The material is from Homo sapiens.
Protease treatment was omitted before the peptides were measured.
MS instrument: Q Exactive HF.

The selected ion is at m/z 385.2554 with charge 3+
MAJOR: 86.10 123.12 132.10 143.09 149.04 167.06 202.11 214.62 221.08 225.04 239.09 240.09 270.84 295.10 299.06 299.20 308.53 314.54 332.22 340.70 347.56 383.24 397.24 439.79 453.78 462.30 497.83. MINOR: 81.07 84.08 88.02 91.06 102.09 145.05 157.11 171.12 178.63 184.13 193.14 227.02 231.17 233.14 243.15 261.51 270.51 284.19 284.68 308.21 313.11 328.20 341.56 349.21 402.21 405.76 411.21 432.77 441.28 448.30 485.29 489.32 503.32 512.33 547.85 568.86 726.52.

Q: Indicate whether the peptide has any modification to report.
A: None to report.

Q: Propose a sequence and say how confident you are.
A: RRDIRILVL
Confidence: 99%
Other possibilities: none

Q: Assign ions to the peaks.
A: 86.10 = immonium L/I | 453.78 = b7-NH3 2+ | 397.24 = b6-NH3 2+ | 132.10 = y1 | 214.62 = b3 2+ | 340.70 = b5-NH3 2+ | 462.30 = b7 2+ | 726.52 = y6 | 349.21 = b5 2+ | 405.76 = b6 2+ | 503.32 = b8-NH3 2+ | 411.21 = b3-NH3 | 157.11 = b2 2+ | 231.17 = y2

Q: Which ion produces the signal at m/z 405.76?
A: The ion at m/z 405.76 is b6 2+, corresponding to the first 6 residues (RRDIRI), charge 2+.

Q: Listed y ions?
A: y1, y2 and y6.